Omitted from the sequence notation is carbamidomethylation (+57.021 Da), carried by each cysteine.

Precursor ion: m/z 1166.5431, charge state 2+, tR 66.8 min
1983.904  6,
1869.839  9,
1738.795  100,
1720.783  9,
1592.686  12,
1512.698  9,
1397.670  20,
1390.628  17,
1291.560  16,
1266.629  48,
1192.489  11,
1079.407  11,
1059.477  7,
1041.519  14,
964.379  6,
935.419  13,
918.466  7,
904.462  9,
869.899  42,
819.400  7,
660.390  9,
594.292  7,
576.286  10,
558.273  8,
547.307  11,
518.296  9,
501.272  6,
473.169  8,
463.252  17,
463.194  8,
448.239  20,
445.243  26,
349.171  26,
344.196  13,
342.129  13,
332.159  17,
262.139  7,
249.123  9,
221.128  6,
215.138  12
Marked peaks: 215.14 [b(2)], 221.13 [int TF-CO], 249.12 [int TF], 262.14 [y(2)], 342.13 [int PED], 344.20 [b(3)-H2O], 349.17 [y(3)], 445.24 [b(4)-H2O], 448.24 [y(4)], 463.25 [b(4)], 473.17 [int MPED], 547.31 [y(5)], 576.29 [b(5)-H2O], 594.29 [b(5)], 660.39 [y(6)], 869.90 [y(15)^2], 904.46 [y(8)], 935.42 [b(8)], 1041.52 [y(9)], 1059.48 [y(18)^2], 1266.63 [y(11)], 1291.56 [b(11)], 1397.67 [y(12)], 1512.70 [y(13)], 1720.78 [y(15)-H2O], 1738.80 [y(15)], 1869.84 [y(16)], 1983.90 [b(17)]
Potential peptides:
  ITFTMPEDMPQHEDIVVSDK (0.99)
Modified residues: none; Calculated mass: 2331.0763 Da; Precursor mass error: -2.0 ppm; Share of listed intensity explained: 81%; Backbone bonds with an ion: 13 of 19; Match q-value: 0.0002; Protein: Putative lipoprotein (PBR_0365, D8DY16); Residues: 187-206; Species: Segatella baroniae; Measured neutral mass: 2331.072 Da; Order not fixed by the main ion series: I1-T2, F3-T4, P6-E7, P10-Q11, E13-D14, D19-K20

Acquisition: Material from Segatella baroniae B14 was analysed. Conditions of this sample: strain: B14; material: cells; medium: M2-B. The sample was digested using trypsin. Acquired on Q Exactive HF with HCD.